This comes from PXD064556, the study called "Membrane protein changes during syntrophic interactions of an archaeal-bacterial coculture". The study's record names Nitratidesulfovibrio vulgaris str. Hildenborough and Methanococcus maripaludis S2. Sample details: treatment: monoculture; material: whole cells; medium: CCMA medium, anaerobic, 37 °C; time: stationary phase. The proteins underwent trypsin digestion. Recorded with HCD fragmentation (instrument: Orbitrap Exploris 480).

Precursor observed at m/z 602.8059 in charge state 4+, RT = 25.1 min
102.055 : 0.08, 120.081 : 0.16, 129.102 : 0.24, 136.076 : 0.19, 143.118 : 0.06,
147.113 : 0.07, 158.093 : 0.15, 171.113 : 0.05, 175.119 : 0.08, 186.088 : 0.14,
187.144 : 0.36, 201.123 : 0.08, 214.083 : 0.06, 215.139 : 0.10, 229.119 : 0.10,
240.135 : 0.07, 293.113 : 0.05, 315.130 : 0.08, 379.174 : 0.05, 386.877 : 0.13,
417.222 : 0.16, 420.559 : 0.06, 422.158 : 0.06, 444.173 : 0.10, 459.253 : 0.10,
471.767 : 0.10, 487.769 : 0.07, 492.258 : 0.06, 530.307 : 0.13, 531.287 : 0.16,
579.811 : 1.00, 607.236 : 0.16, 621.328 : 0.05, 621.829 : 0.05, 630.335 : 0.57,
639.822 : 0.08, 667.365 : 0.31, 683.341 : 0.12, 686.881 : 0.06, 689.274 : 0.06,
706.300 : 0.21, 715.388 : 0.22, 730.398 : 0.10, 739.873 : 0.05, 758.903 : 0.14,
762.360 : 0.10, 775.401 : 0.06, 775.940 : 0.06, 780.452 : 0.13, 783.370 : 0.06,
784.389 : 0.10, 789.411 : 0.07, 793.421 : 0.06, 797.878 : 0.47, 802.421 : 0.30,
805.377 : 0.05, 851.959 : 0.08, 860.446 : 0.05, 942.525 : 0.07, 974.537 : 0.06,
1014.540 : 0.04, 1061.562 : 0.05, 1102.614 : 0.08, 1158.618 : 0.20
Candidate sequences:
* NAEEYVVSSGITPSGHIHIGNAR [firm, 99%]
PTMs: none
Calculated mass: 2407.1880 Da
Precursor mass error: +2.7 ppm
Explained intensity: 72%
Bonds covered: 19 of 22
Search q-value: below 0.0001
Protein's organism: Methanococcus maripaludis
Measured neutral mass: 2407.194 Da
Peak assignments: 175.119 = y1+ | 417.222 = y4+ | 530.307 = y5+ | 667.365 = y6+ | 780.452 = y7+ | 459.253 = y8++ | 974.537 = y9+ | 487.769 = y9++ | 1061.562 = y10+ | 531.287 = y10++ | 1158.618 = y11+ | 579.811 = y11++ | 386.877 = y11+++ | 630.335 = y12++ | 420.559 = y12+++ | 686.881 = y13++ | 715.388 = y14++ | 758.903 = y15++ | 802.421 = y16++ | 851.959 = y17++ | 186.088 = b2+ | 315.130 = b3+ | 444.173 = b4+ | 607.236 = b5+ | 706.300 = b6+ | 805.377 = b7+ | 621.328 = y12-H2O++ | 793.421 = y16-H2O++ | 689.274 = b6-NH3+ | 158.093 = a2+ | 143.118 = int(GI-CO) | 171.113 = int(GI) | 187.144 = int(IT-CO) | 215.139 = int(IT) | 293.113 = int(EY) | 379.174 = int(PSGH) | 422.158 = int(EEY) | 492.258 = int(PSGHI) | 102.055 = imm(E) | 136.076 = imm(Y) | 621.829 = y12-H2O++ M+1